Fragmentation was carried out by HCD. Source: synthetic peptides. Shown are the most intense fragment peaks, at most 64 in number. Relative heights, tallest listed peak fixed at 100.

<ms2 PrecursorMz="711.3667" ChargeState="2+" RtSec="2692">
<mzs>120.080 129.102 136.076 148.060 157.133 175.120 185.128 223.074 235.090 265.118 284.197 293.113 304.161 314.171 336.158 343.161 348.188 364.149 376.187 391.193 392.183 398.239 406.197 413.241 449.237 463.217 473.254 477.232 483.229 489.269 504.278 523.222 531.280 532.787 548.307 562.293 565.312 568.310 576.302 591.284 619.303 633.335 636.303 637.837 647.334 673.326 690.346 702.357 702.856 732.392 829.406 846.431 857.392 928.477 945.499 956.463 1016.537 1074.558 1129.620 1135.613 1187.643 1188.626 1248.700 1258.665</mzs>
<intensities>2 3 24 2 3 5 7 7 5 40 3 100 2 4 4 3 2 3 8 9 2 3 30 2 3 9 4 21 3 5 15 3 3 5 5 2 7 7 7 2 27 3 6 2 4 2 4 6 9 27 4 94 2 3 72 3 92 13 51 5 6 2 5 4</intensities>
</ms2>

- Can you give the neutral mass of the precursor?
  Neutral mass: 1420.719 Da; formula: (m/z − 1.00728) × 2.

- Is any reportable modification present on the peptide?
  No, there is none to report.

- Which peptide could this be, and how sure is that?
  YEIAVNLDLSER
Est. probability: 0.99

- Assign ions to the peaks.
  - 136.076: immonium Y
- 157.133: IA-CO internal
- 175.120: y1
- 185.128: IA internal
- 265.118: a2
- 284.197: IAV internal
- 293.113: b2
- 304.161: y2
- 314.171: EIA internal
- 343.161: NLD internal
- 391.193: y3
- 398.239: IAVN internal
- 406.197: b3
- 413.241: EIAV internal
- 449.237: a4
- 473.254: y8 2+
- 477.232: b4
- 504.278: y4
- 548.307: a5
- 565.312: y10 2+
- 576.302: b5
- 619.303: y5
- 690.346: b6
- 702.357: precursor-H2O 2+
- 702.856: precursor-NH3 2+
- 732.392: y6
- 829.406: y7-NH3
- 846.431: y7
- 928.477: y8-NH3
- 945.499: y8
- 1016.537: y9
- 1129.620: y10
- 1258.665: y11

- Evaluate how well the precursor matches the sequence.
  -0.7 ppm, based on a calculated m/z of 711.3672.